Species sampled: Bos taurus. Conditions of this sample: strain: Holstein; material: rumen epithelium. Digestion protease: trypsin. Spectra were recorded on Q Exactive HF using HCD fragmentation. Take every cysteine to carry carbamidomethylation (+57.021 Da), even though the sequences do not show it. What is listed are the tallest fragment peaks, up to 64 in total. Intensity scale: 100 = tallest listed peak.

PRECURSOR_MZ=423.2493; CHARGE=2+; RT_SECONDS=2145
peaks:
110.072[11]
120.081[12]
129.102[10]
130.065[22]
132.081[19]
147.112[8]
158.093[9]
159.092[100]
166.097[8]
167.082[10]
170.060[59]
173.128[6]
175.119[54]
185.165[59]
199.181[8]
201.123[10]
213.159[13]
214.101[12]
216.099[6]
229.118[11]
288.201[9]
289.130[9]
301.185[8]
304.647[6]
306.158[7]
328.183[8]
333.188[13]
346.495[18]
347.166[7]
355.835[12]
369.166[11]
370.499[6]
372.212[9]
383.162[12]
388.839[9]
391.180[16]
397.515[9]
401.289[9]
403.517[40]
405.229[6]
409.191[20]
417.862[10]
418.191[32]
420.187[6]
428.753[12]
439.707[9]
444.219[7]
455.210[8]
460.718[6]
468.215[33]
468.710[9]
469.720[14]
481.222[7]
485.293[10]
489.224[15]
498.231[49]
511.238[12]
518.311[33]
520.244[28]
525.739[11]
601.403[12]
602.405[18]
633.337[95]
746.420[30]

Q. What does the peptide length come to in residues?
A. The peptide is 7 residues long.

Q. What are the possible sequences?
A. VLDLVMR
Assignment confidence: confident
Close rivals: none close

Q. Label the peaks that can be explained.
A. 158.093: y1-NH3, 175.119: y1, 185.165: a2, 213.159: b2, 289.130: y2-NH3, 306.158: y2, 328.183: b3, 405.229: y3, 518.311: y4, 633.337: y5, 746.420: y6

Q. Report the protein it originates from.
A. Clustered mitochondria protein homolog (CLUH, A0A3Q1LJJ5), residues 986 to 992.

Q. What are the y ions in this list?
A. y1, y2, y3, y4, y5 and y6.

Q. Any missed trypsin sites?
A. No missed sites.